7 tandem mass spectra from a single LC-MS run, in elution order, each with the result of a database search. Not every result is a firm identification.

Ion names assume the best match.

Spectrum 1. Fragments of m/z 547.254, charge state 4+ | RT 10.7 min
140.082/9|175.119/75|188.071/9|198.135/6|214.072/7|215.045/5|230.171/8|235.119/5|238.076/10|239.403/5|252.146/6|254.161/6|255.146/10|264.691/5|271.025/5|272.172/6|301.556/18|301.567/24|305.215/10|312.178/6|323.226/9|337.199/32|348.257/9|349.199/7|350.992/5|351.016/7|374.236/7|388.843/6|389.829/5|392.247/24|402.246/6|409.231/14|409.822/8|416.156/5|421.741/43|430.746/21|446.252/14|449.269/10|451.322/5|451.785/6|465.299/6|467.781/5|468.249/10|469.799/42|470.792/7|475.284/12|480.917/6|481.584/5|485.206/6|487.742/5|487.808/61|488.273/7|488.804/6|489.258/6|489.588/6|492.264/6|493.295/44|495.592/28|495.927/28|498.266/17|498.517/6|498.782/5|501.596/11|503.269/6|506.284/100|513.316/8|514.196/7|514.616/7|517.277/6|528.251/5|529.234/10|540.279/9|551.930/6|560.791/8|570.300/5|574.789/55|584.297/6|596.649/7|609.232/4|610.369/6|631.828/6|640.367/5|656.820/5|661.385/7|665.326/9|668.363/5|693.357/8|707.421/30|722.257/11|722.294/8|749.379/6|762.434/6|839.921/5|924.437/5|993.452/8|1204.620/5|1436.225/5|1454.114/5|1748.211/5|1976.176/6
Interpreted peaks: y1 +R = 175.119, y2 +H = 312.178, y3 +P = 409.231, y4 +P = 506.284, b1 +[+304.2071]-S = 392.247, b2 +T = 493.295, b4 +PA = 661.385, b5 +T = 762.434, b7++ +C[+58.0055]R = 540.279, y4-H2O = 488.273, y4-NH3 = 489.258, y7-H3PO4++ = 421.741, b2-H2O = 475.284, b8-H3PO4++ = 574.789, a2 = 465.299, whole tag = 305.215
What it could be:
* [+304.2071]-STPATC[+58.0055]RS[+79.9663]PRT[+79.9663]PPHR: probable, 90%

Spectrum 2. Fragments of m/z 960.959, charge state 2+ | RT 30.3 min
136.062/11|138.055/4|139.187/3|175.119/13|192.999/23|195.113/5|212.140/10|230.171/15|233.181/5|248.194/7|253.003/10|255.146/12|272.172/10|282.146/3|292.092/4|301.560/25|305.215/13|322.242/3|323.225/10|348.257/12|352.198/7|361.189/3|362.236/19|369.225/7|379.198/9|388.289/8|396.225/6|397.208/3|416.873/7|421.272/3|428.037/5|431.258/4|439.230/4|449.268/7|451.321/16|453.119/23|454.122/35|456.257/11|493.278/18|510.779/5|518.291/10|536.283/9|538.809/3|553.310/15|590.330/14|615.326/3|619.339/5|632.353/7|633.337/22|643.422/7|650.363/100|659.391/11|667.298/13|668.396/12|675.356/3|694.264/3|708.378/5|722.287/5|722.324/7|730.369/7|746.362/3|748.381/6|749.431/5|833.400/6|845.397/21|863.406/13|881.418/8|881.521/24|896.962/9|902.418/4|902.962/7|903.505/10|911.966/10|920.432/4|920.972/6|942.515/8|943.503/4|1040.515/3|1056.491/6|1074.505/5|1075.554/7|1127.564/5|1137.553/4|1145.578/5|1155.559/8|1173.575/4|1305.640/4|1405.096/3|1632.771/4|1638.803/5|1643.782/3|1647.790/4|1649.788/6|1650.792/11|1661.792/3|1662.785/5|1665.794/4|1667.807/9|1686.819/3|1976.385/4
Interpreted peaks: y1 +R = 175.119, y2 +P = 272.172, y4 +PS = 456.257, y5 +P = 553.310, y6 +P = 650.363, y7 +V = 749.431, y9 +PG = 903.505, y11 +DG = 1075.554, y13 +TE = 1305.640, b1 +(tmtpro)-G = 362.236, b2 +S = 449.268, y2-NH3 = 255.146, y4-NH3 = 439.230, y5-NH3 = 536.283, y6-H2O = 632.353, y6-NH3 = 633.337, y10-H2O = 942.515, y10-NH3 = 943.503, b2-H2O = 431.258, b3-H3PO4 = 518.291, b4-H3PO4 = 619.339, b5-H3PO4 = 748.381, b6-H3PO4 = 863.406, b7-H3PO4 = 920.432, b9-H3PO4 = 1074.505, b10-H3PO4 = 1173.575, a2 = 421.272, precursor-H3PO4++ = 911.966, int PPS = 282.146, int PPPS = 379.198, whole tag = 305.215
What it could be:
* (tmtpro)-GSS(ph)TEDGPGVPPPSPR: probable, 95%
Modified residues: a TMTpro tag on the N-terminus and phosphorylation on S3; Formula: C72[13C]7H127N20[15N]2O31P; Matched intensity: 39%

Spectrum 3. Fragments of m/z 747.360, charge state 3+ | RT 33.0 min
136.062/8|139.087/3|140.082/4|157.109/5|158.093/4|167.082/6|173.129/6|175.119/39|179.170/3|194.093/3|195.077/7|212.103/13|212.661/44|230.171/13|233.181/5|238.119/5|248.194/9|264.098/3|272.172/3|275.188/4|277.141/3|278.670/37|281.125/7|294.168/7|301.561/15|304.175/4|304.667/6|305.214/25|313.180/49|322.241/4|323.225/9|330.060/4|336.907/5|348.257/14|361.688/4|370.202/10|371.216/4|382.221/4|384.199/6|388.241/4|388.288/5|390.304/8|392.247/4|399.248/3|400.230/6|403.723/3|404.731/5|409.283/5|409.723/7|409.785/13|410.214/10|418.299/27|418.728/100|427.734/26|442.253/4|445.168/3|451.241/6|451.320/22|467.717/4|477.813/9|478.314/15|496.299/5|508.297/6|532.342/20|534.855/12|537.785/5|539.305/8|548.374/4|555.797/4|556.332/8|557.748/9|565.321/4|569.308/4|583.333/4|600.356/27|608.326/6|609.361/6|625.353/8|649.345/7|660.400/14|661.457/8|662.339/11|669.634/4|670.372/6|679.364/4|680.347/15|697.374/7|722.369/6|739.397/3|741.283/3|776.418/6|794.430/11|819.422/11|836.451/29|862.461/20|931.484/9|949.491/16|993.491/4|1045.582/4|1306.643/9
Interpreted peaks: y1 +R = 175.119, y3 +GR = 388.241, y5 +PA = 556.332, y5++ = 278.670, y8++ +PNS(ph) = 467.717, b1 +(tmtpro)-L = 418.299, b2 +N = 532.342, b3 +Q = 660.400, b5 +SD = 862.461, b6 +S = 949.491, b9 +IED = 1306.643, y1-H2O = 157.109, y1-NH3 = 158.093, y3-NH3 = 371.216, y4-NH3 = 442.253, y5-NH3 = 539.305, y6-H3PO4 = 625.353, y6-H3PO4++ = 313.180, y7-H3PO4 = 739.397, y7-H3PO4++ = 370.202, y8-H3PO4 = 836.451, y8-H3PO4++ = 418.728, b6-H2O = 931.484, a1 = 390.304, int PN = 212.103, int PAGR = 382.221, int NQSD = 445.168, whole tag = 305.214
What it could be:
* (tmtpro)-LNQSDSIEDPNS(ph)PAGRR: confident, 99%
Modified residues: a TMTpro tag on the N-terminus and phosphorylation on S12; Formula: C82[13C]7H148N27[15N]2O36P; Matched intensity: 47%

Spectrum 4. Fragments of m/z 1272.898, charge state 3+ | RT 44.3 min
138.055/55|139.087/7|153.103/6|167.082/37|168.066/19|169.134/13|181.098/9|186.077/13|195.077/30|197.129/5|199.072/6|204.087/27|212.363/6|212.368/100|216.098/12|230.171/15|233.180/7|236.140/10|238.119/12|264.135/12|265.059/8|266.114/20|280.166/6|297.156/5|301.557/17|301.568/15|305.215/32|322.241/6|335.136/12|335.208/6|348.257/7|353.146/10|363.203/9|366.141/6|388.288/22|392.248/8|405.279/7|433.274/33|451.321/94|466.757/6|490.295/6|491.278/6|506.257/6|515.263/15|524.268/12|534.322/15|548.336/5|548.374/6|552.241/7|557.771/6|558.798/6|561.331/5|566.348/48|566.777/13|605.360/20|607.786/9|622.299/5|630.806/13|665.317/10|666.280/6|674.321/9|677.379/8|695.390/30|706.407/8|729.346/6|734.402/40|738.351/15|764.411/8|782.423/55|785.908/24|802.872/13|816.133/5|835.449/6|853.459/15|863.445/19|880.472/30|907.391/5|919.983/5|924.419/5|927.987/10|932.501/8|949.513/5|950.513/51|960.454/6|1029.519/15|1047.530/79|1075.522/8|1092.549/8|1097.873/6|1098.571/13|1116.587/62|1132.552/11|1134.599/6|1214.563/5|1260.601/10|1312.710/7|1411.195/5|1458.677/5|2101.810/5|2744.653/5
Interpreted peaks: y1 +K(tmtpro) = 451.321, y2 +D = 566.348, y3 +E = 695.390, y4 +S = 782.423, y5 +A = 853.459, y6 +P = 950.513, y8 +PS(ph) = 1214.563, y8++ = 607.786, b1 +(tmtpro)-Q = 433.274, b2 +T = 534.322, b3 +A = 605.360, b4 +E = 734.402, b5 +E = 863.445, y2-H2O = 548.336, y3-H2O = 677.379, y4-H2O = 764.411, y5-H2O = 835.449, y6-H2O = 932.501, y6-H2O++ = 466.757, y8-H3PO4 = 1116.587, y8-H3PO4++ = 558.798, y10-H3PO4 = 1312.710, b7-CH4SO = 1075.522, b8-CH4SO = 1132.552, b9-CH4SO = 1260.601, a1 = 405.279, a4 = 706.407, whole tag = 305.215
What it could be:
* (tmtpro)-QTAEEM(ox)EGQSQEADGVNTT(ph)PVPS(ph)PASEDK(tmtpro): likely, 65%
* (tmtpro)-QTAEEM(ox)EGQS(ph)QEADGVNTTPVPS(ph)PASEDK(tmtpro): unlikely, 15%
* (tmtpro)-QTAEEM(ox)EGQSQEADGVNT(ph)TPVPS(ph)PASEDK(tmtpro): unlikely, 10%

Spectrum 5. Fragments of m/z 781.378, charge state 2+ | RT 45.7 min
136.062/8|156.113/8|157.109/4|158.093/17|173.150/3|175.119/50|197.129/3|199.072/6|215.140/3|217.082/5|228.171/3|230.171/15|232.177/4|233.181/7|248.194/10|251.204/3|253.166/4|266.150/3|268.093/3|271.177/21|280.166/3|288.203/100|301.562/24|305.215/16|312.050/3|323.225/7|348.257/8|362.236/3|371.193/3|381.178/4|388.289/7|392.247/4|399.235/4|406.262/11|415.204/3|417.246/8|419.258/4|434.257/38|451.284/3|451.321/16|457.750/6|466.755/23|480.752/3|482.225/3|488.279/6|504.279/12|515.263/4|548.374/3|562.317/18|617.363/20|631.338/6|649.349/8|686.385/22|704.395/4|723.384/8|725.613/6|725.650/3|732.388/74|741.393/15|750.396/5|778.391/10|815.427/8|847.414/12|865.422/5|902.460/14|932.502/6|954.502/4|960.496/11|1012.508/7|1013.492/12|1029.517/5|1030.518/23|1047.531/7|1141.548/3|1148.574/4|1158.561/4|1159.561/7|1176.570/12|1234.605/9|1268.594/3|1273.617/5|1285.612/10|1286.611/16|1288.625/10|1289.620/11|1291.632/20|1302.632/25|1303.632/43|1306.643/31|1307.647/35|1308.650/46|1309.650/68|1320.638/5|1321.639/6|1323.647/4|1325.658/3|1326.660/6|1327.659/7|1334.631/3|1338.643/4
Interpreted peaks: y1 +R = 175.119, y2 +L = 288.203, y3 +E = 417.246, y4 +S = 504.279, y5 +L = 617.363, b1 +(tmtpro)-E = 434.257, b2 +Q = 562.317, b3 +S = 649.349, b4 +E = 778.391, y1-H2O = 157.109, y1-NH3 = 158.093, y2-NH3 = 271.177, y3-H2O = 399.235, y6-H3PO4 = 686.385, y7-H3PO4 = 815.427, y8-H3PO4 = 902.460, y9-H3PO4 = 1030.518, b3-H2O = 631.338, b5-H3PO4 = 847.414, b6-H3PO4 = 960.496, b7-H3PO4 = 1047.531, b8-H3PO4 = 1176.570, a1 = 406.262, a4 = 750.396, precursor-H3PO4++ = 732.388, int SE-H2O = 199.072, int SE = 217.082, whole tag = 305.215
What it could be:
* (tmtpro)-EQSES(ph)LSELR: confident, 99%
Modified residues: a TMTpro tag on the N-terminus and phosphorylation on S5; Formula: C55[13C]7H106N15[15N]2O27P; Matched intensity: 44%

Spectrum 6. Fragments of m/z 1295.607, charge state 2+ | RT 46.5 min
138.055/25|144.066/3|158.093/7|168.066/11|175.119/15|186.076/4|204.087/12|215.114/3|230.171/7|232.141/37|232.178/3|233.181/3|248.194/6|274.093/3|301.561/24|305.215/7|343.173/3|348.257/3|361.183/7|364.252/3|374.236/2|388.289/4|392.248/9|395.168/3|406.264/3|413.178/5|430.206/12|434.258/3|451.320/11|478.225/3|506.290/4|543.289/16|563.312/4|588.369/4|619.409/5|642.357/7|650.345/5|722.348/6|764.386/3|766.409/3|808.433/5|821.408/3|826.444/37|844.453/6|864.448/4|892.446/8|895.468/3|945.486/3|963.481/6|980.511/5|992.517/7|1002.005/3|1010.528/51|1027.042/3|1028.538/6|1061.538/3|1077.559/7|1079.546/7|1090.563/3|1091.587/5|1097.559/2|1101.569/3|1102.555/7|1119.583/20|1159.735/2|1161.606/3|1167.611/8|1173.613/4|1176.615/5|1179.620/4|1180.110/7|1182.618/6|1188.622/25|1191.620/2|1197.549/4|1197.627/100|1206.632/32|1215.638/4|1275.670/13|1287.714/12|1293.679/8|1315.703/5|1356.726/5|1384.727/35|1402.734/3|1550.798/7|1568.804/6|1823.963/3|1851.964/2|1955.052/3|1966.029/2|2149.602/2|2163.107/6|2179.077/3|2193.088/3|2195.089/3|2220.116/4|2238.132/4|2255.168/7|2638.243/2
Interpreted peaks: y1 +R = 175.119, y2 +G = 232.141, y3 +E = 361.183, b1 +(tmtpro)-S = 392.248, b3 +GG = 506.290, b4 +G = 563.312, b5 +S = 650.345, b7 +GG = 764.386, b8 +G = 821.408, b9 +A = 892.446, b10 +A = 963.481, b11 +R = 1119.583, b13 +PV = 1315.703, y1-NH3 = 158.093, y2-NH3 = 215.114, y3-H2O = 343.173, y4-H3PO4 = 430.206, y5-H3PO4 = 543.289, y6-H3PO4 = 642.357, y8-H3PO4 = 826.444, y10-H3PO4 = 1010.528, b11-H2O = 1101.569, b11-NH3 = 1102.555, b14-H3PO4 = 1384.727, b16-H3PO4 = 1568.804, b19-H3PO4 = 1851.964, a1 = 364.252, a9 = 864.448, a11 = 1091.587, a13 = 1287.714, whole tag = 305.215
What it could be:
* (tmtpro)-SGGGSGGGAARPVS(ph)PSPSVLS(ph)EGR: possible, 50%
* (tmtpro)-SGGGSGGGAARPVSPS(ph)PSVLS(ph)EGR: possible, 45%

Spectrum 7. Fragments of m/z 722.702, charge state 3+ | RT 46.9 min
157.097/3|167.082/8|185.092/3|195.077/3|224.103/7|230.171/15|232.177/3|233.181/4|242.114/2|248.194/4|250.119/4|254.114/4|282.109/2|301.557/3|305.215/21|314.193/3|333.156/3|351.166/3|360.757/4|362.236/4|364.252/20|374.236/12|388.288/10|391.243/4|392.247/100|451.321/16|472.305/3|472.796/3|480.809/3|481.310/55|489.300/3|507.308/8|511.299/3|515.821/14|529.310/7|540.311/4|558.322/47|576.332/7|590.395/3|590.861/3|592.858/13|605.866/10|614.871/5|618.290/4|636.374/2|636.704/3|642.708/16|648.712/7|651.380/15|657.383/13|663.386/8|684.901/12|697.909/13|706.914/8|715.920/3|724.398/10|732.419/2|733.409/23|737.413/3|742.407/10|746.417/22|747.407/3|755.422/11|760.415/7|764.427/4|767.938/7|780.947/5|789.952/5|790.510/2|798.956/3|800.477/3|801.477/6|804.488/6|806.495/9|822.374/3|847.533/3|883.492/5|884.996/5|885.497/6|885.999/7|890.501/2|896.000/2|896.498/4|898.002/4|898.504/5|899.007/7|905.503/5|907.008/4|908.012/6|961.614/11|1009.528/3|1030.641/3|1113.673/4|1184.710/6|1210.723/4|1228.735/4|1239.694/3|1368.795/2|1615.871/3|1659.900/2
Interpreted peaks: y1 +K(tmtpro) = 451.321, y3++ +LR = 360.757, y6 +PGS = 961.614, y6++ = 481.310, b1 +(tmtpro)-S = 392.247, b2 +P = 489.300, y2-NH3 = 590.395, y4-NH3 = 790.510, y5-NH3 = 847.533, y6-H2O++ = 472.305, y6-NH3++ = 472.796, y7-H3PO4 = 1030.641, y7-H3PO4++ = 515.821, y9-H3PO4 = 1228.735, y9-H3PO4++ = 614.871, y11-H3PO4++ = 706.914, b3-H3PO4 = 558.322, b5-H3PO4 = 742.407, b5-H2O = 822.374, a1 = 364.252, int PGS-H2O = 224.103, int PGS = 242.114, int PGSLR = 511.299, whole tag = 305.215
What it could be:
* (tmtpro)-SPS(ph)PSPTS(ph)PGSLRK(tmtpro): likely, 75%
* (tmtpro)-SPSPS(ph)PTS(ph)PGSLRK(tmtpro): unlikely, 25%

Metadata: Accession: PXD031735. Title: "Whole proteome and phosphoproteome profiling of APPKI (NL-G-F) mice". Sample from Mus musculus. Sample conditions: material: brain. Digestion: trypsin. Peptides were fragmented with HCD and the spectra were recorded on Q Exactive HF.